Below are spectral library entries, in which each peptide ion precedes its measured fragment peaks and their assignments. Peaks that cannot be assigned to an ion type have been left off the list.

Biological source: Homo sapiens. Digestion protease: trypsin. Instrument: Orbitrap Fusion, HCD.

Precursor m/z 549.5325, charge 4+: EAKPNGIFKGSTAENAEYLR
120.080	69	Imm-F
136.076	185	Imm-Y
173.092	120	a2
175.119	224	y1
201.086	103	b2
226.082	72	int(EN-H2O)
244.092	36	int(EN)
271.175	36	y2-NH3
288.202	201	y2
311.171	38	b3-H2O
451.266	999	y3
562.300	121	y4-H2O
579.287	159	b6-H2O
580.309	932	y4
597.296	63	b6
606.822	68	b12-H2O++
633.336	145	y5-H2O
651.346	575	y5
692.372	157	b7-H2O
706.860	94	b14-H2O++
710.382	40	b7
715.867	122	b14++
748.363	110	y6-NH3
763.884	72	b15-H2O++
764.383	102	b15-H2O++ isotope
765.388	393	y6
772.889	89	b15++
839.439	140	b8-H2O
857.455	108	b8
877.406	95	y7-NH3
Confidence in the match: very high

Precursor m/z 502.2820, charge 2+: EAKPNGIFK
120.081	113	Imm-F
129.102	903	y1-H2O
130.086	102	y1-NH3
147.113	207	y1
173.092	92	a2
183.076	31	b2-H2O
200.139	95	int(AK)
212.103	15	int(PN)
269.124	84	int(PNG)
276.170	51	y2-H2O
285.155	12	int(NGI)
294.181	270	y2
311.170	35	b3-H2O
338.194	37	y6++
382.208	162	int(PNGI)
393.729	34	y7-NH3++
402.242	123	y7++
408.224	12	b4-H2O
437.761	35	y8++
464.285	67	y4
493.277	649	p-H2O++
529.275	76	int(PNGIF)
578.329	56	y5
579.287	65	b6-H2O
597.297	19	b6
658.362	52	y6-NH3
675.384	999	y6
692.373	101	b7-H2O
710.383	52	b7
803.478	89	y7
839.441	44	b8-H2O
857.451	40	b8
874.515	13	y8
Confidence in the match: very high